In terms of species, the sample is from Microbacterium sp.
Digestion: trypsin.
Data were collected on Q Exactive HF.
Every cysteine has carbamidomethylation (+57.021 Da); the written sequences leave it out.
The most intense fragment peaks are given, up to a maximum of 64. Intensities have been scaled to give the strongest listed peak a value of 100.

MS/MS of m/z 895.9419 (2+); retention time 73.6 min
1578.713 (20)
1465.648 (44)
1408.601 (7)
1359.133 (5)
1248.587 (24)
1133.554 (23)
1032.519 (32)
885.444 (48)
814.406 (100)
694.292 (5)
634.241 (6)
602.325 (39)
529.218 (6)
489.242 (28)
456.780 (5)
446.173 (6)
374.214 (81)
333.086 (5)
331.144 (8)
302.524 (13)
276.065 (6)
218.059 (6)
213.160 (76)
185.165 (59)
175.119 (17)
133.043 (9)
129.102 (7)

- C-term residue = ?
  Residue: arginine (R).

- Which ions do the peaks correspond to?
  y1 at 175.119, y4 at 374.214, y5 at 489.242, y6 at 602.325, y8 at 814.406, y9 at 885.444, y10 at 1032.519, y11 at 1133.554, y12 at 1248.587, y13 at 1408.601, y14 at 1465.648, y15 at 1578.713, b2 at 213.160, a2 at 185.165, internal GC at 218.059, internal CD at 276.065, internal IGC at 331.144, internal GCD at 333.086, internal IGCD at 446.173, immonium C(cam) at 133.043

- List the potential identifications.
  IVIGCDTFAPDIN[Deamidated]GAAR (secure)

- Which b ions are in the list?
  b2.